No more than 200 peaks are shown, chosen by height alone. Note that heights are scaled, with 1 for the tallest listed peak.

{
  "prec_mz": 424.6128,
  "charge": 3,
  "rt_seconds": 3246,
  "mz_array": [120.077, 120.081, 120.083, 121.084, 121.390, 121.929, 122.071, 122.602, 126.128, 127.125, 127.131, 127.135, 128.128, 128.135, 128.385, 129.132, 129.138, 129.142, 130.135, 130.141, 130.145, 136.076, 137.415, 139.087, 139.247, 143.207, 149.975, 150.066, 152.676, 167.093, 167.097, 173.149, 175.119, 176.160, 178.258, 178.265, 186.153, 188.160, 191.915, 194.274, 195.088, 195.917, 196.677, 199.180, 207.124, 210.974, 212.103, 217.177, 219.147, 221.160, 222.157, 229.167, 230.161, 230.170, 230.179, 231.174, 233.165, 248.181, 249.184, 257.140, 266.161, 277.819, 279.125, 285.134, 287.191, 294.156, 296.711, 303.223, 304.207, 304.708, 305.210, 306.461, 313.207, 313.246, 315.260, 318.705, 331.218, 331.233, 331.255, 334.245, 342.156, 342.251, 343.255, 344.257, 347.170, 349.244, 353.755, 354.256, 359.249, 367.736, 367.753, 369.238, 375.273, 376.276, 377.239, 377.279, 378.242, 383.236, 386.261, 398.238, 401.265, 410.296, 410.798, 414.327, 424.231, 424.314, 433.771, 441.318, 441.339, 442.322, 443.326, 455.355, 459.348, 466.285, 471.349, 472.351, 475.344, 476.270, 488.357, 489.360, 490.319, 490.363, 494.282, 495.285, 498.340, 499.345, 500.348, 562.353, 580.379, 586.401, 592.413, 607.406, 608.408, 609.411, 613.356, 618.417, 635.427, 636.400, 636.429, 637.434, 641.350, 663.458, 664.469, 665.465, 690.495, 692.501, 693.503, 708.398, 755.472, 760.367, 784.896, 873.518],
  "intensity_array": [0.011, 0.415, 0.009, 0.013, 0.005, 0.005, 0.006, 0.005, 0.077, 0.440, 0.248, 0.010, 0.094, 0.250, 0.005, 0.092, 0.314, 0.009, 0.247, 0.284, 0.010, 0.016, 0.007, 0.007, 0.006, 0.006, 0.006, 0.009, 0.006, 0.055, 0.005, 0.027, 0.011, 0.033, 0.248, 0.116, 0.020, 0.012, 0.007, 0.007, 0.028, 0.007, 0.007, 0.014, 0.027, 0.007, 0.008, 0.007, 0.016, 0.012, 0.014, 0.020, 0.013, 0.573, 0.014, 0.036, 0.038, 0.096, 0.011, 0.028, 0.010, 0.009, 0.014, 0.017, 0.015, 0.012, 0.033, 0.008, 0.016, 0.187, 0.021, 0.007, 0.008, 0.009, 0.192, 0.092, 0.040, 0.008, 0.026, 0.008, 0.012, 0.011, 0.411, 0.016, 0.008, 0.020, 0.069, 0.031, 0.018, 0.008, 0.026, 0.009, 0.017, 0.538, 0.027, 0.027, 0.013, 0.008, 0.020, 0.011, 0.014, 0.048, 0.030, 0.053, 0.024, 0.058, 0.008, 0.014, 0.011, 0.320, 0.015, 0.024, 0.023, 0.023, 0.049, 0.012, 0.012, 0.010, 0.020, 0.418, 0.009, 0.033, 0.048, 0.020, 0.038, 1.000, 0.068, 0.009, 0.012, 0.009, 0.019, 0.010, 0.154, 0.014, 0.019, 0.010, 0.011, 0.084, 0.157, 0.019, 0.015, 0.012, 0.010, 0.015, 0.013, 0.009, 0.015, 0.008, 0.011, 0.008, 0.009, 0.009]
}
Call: (+229.16)-LVGHFIK(+229.16)
Reliability: very high
Precursor mass error: -0.1 ppm
Intensity explained: 76%
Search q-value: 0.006
Observed mass: 1270.817 Da
Peak annotations: y1 376.276, y2 489.360, y3 636.429, b1 343.255, b2 442.322, b3 499.345, b4 636.400, b4 2+ 318.705, y1-NH3 359.249, y3-H2O 618.417, y4-H2O 755.472, b5-H2O 2+ 383.236, a1 315.260, a2 414.327, a3 471.349, a4 608.408, int(GH-CO) 167.093, int(GH) 195.088, int(HF-CO) 257.140, int(HF) 285.134, int(VGH) 294.156, int(GHF) 342.156, imm. F 120.081, cleaved tag 230.170, tag reporter 126.128, tag reporter 127.125, tag reporter 127.131, tag reporter 127.135, tag reporter 128.128, tag reporter 128.135, tag reporter 129.132, tag reporter 129.138, tag reporter 129.142, tag reporter 130.135, tag reporter 130.141, tag reporter 130.145, imm. F M+1 121.084, cleaved tag M+1 231.174, b1 M+1 344.257, y1 M+1 377.279, b2 M+1 443.326, a3 M+1 472.351, y2 M+1 490.363, b3 M+1 500.348, a4 M+1 609.411, y3 M+1 637.434

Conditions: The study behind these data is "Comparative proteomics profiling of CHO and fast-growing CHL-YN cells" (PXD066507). The sample originates from Cricetulus griseus. The digesting enzyme was trypsin. MS2 spectra: HCD, acquired on Orbitrap Fusion Lumos.